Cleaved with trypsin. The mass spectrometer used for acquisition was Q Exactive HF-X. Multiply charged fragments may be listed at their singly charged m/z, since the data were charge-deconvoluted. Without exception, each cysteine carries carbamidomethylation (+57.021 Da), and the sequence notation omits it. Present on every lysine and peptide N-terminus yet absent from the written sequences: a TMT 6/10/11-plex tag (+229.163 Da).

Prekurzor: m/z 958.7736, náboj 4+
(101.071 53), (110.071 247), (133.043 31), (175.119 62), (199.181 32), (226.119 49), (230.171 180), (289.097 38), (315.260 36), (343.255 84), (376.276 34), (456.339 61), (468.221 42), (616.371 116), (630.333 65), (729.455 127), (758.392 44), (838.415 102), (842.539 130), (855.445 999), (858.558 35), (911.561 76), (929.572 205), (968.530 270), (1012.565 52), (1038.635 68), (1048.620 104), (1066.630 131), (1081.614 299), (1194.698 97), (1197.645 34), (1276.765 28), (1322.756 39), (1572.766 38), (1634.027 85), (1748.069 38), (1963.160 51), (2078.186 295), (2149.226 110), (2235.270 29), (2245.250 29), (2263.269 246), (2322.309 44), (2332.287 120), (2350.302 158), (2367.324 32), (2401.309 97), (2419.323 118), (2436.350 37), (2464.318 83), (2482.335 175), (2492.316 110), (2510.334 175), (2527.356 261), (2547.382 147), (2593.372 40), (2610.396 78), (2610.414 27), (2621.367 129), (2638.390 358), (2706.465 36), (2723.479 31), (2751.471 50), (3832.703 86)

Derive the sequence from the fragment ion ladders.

Since the precursor at m/z 958.7736 has charge 4+, its neutral mass is 3831.065 Da.

y ladder as read from the C-terminus, with water plus a proton (19.018) as the base:
y1 175.119: +156.101 = R
y? 630.333: +455.214 = a gap, not read here
y? 758.392: +128.059 = Q
y? 855.445: +97.053 = P
y? 968.530: +113.085 = L/I
y? 1081.614: +113.084 = L/I
y? 1194.698: +113.084 = L/I
y? 1322.756: +128.058 = Q
End of the y ladder to MH+: 2509.32 = a gap, not read here

b-ion series, N-terminus onward, starting at 1.007 (a proton):
b1 343.255: +342.248 = L/I with the terminal +229.16
b2 456.339: +113.084 = L/I
b3 616.371: +160.032 = C(+57.02)
b4 729.455: +113.084 = L/I
b5 842.539: +113.084 = L/I
b6 929.572: +87.033 = S
b7 1066.630: +137.058 = H
b9 1276.765: +210.135 = perhaps L/I + P (order unknown)
b10 1634.027: +357.262 = K(+229.16)
b11 1748.069: +114.042 = N
b13 1963.160: +215.091 = perhaps N + T, or Q + S (order unknown)
b14 2078.186: +115.026 = D
b15 2149.226: +71.040 = A
b16 2263.269: +114.043 = N
b17 2350.302: +87.033 = S
b18 2510.334: +160.032 = C(+57.02)
b19 2638.390: +128.056 = Q
b20 2751.471: +113.081 = L/I

Sequence with mass gaps: LLCLLSH[gap 210.135]KN[gap 215.091]DANSCQLLLPQ[gap 455.214]R. Any L could be I.

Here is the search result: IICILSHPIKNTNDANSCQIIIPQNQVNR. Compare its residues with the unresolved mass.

PI weighs 210.137, for the gap of 210.135.
TN weighs 215.091, for the gap of 215.091.
NQVN weighs 455.213, for the gap of 455.214.
Calculated mass 3831.065 Da; observed 3831.065 Da.

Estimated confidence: 0.99
Identified fragments:
y7	855.445
b19	2638.390
y9	1081.614
b14	2078.186
y8	968.530
imm H	110.071
b16	2263.269
b6	929.572
tag ion	230.171
b18	2510.334
a18	2482.335
b17	2350.302
b7	1066.630
b5	842.539
b19-NH3	2621.367
b4	729.455
b17-H2O	2332.287
b3	616.371
b18-H2O	2492.316
b15	2149.226
b7-H2O	1048.620
y7-NH3	838.415
y10	1194.698
b10	1634.027
b1	343.255
a19	2610.396
b6-H2O	911.561
a7	1038.635
y5	630.333
y1	175.119
b2	456.339
imm Q	101.071
b13	1963.160
b20	2751.471
PQ internal	226.119
y6	758.392
a17	2322.309
PQNQ internal	468.221
y11	1322.756
b11	1748.069
CQ internal	289.097
a1	315.260
imm C(cam)	133.043
a20	2723.479
a16	2235.270
b16-H2O	2245.250
b9	1276.765